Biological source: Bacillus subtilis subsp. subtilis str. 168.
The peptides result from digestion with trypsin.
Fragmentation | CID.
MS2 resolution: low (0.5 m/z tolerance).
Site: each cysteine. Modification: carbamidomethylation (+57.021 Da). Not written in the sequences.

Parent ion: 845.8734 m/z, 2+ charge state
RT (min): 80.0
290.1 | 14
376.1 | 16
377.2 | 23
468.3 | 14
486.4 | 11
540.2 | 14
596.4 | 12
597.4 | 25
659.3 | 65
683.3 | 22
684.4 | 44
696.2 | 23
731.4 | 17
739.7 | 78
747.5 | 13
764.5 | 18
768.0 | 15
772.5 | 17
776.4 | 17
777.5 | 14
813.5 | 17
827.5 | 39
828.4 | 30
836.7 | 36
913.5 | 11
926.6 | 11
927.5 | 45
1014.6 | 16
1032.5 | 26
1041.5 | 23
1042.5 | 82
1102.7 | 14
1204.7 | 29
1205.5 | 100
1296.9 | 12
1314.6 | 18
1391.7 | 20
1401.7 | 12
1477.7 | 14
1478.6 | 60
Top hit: VISWYDNESGYSN(+0.98)R (fairly high, 90%)
Mods: deamidation on N13
Error: +3.1 ppm
Share of listed intensity explained: 59%
Taxon: Bacillus subtilis
Observed mass: 1689.732 Da
Annotation:
y2: 290.1
y3: 377.2
y4: 540.2
y5: 597.4
y6: 684.4
y7: 813.5
y8: 927.5
y9: 1042.5
y10: 1205.5
y11: 1391.7
y12: 1478.6
y12++: 739.7
b4: 486.4
b6: 764.5
b11: 1314.6
b12: 1401.7
b4-H2O: 468.3
b6-NH3: 747.5
parent-H2O++: 836.7